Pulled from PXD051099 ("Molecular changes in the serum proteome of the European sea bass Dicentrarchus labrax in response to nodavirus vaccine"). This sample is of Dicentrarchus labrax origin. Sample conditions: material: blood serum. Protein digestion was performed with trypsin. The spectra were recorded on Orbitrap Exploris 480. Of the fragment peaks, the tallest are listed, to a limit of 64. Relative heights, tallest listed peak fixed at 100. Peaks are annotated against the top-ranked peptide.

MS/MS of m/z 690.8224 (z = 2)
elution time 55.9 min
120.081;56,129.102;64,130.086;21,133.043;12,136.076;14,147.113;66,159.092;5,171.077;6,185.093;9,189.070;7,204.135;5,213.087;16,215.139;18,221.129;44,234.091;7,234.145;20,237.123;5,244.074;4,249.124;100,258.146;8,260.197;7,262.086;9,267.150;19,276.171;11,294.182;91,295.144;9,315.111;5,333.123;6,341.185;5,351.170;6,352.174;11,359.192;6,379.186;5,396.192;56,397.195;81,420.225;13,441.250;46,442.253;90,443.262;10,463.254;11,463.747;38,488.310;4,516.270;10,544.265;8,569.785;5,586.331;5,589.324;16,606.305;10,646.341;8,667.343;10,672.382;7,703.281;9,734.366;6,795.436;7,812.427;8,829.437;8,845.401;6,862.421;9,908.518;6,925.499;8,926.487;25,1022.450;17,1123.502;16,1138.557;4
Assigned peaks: y1 +K (147.113) | y2 +S (234.145) | y3 +W (420.225) | y4 +W (606.305) | y5 +Q (734.366) | y6 +Q (862.421) | y7 +C(+57.02) (1022.450) | y8 +T (1123.502) | b3 +SGL (258.146) | b4 +T (359.192) | y1-H2O (129.102) | y1-NH3 (130.086) | y6-NH3 (845.401) | b4-H2O (341.185) | immonium C(cam) (133.043) | immonium W (159.092)
First choice: SGLTC(+57.02)QQWWSK
Posterior probability: 0.99
Modified residues: carbamidomethylation on C5
Elemental formula: C61H89N17O18S
Theoretical neutral mass: 1379.6292 Da
Precursor error: +0.7 ppm
Intensity explained: 23%
Backbone bonds with an ion: 8 of 10
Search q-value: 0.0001
From protein: Macrophage stimulating 1 (mst1, A0A8P4K5J9)
Order taken from the database: S1-L3